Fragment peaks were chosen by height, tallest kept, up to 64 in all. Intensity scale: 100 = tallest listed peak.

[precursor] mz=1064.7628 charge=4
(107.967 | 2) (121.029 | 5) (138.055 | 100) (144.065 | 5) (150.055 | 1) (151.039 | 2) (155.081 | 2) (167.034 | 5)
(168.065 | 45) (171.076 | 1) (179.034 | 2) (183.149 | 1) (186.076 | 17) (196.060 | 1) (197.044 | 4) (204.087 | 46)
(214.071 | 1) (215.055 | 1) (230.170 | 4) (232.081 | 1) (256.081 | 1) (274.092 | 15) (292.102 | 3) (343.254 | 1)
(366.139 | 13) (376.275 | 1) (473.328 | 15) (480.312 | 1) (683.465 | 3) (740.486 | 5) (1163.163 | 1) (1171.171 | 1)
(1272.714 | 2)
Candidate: [+229.1629]-LHINHNN[+1913.6770]LTESVGPLPK[+229.1629] via the M+1 peak
How sure: probable
Modified residues: a TMT 6/10/11-plex tag on the N-terminus, an N-glycan of composition HexNAc4Hex5NeuAc1 on N7 and a TMT 6/10/11-plex tag on K17
Elemental formula: C172[13C]8H294N32[15N]2O82
Explained intensity: 90%
Backbone bonds with an ion: 6 of 16
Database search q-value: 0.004
Protein match: Lumican (LUM, P51884)
Measured neutral mass: 4255.022 Da (M+1 peak)
Order not shown by the fragments: I3-V12, P14-L15
Ion assignments: {"138.055": "ox HexNAc fragment", "144.065": "ox HexNAc fragment", "155.081": "GP internal", "168.065": "ox HexNAc-2H2O", "186.076": "ox HexNAc-H2O", "204.087": "ox HexNAc", "230.170": "intact tag", "274.092": "ox NeuAc-H2O", "292.102": "ox NeuAc", "343.254": "b1", "366.139": "ox HexHexNAc", "376.275": "y1", "473.328": "y2", "480.312": "b2", "683.465": "y4", "740.486": "y5", "1171.171": "Y0(2+)", "1272.714": "Y1(2+)"}

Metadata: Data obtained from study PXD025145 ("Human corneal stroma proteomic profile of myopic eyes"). The specimen is from Homo sapiens. The proteins were cleaved with trypsin. Acquired on Q Exactive with HCD.